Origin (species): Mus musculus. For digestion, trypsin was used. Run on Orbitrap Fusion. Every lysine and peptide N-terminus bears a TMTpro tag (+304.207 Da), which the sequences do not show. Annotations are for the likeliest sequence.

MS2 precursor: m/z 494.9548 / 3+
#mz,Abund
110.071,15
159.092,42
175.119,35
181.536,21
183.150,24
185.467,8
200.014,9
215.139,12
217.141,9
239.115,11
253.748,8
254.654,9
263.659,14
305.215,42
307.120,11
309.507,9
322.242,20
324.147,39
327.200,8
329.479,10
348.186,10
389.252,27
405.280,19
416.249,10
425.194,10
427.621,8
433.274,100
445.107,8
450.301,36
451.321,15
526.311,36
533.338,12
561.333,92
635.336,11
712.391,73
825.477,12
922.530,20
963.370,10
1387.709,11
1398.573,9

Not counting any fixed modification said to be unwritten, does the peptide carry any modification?
The answer is no.

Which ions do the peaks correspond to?
m/z 175.119: y1
m/z 389.252: y3
m/z 526.311: y4
m/z 263.659: y4²⁺
m/z 712.391: y5
m/z 825.477: y6
m/z 922.530: y7
m/z 433.274: b1
m/z 561.333: b2
m/z 254.654: y4-H2O²⁺
m/z 348.186: y5-NH3²⁺
m/z 405.280: a1
m/z 533.338: a2
m/z 215.139: int(TL)
m/z 239.115: int(HT)
m/z 324.147: int(WH)
m/z 425.194: int(WHT)
m/z 635.336: int(PIWHT)
m/z 110.071: immonium H
m/z 159.092: immonium W
m/z 305.215: tag ion

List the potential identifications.
QQPIWHTLR
Probability correct: 99%

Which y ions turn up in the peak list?
y1, y3, y4, y5, y6 and y7.